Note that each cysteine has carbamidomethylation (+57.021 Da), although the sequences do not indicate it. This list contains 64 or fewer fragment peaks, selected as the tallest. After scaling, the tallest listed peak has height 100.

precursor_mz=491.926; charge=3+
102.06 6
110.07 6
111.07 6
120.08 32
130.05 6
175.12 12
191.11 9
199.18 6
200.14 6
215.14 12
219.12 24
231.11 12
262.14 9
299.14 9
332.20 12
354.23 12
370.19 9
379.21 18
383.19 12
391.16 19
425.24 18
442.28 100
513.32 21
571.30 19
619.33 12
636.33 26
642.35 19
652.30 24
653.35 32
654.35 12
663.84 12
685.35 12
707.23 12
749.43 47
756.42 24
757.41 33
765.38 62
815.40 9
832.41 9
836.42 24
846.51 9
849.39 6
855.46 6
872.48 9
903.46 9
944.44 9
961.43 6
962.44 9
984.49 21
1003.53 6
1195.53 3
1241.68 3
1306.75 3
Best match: LTEQVFNEAPGIR (prob. 0.99)
Theoretical neutral mass: 1472.7623 Da
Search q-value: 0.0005
Neutral mass: 1472.756 Da
Order not shown by the fragments: L1-T2, E3-V5, P10-I12
Assignments:
102.06 6 imm. E
110.07 6 ?
111.07 6 ?
120.08 32 imm. F
130.05 6 ?
175.12 12 y1+
191.11 9 ?
199.18 6 ?
200.14 6 ?
215.14 12 b2+
219.12 24 ?
231.11 12 ?
262.14 9 ?
299.14 9 ?
332.20 12 ?
354.23 12 ?
370.19 9 y7-NH3++
379.21 18 ?
383.19 12 ?
391.16 19 internal FNE
425.24 18 y4-NH3+
442.28 100 y4+
513.32 21 y5+
571.30 19 b5+
619.33 12 ?
636.33 26 ?
642.35 19 y6+
652.30 24 ?
653.35 32 ?
654.35 12 ?
663.84 12 ?
685.35 12 ?
707.23 12 ?
749.43 47 ?
756.42 24 y7+
757.41 33 ?
765.38 62 ?
815.40 9 b7-NH3+
832.41 9 b7+
836.42 24 ?
846.51 9 ?
849.39 6 ?
855.46 6 ?
872.48 9 ?
903.46 9 y8+
944.44 9 b8-NH3+
961.43 6 b8+
962.44 9 ?
984.49 21 y9-H2O+
1003.53 6 ?
1195.53 3 ?
1241.68 3 ?
1306.75 3 ?

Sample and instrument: The proteins were cleaved with trypsin.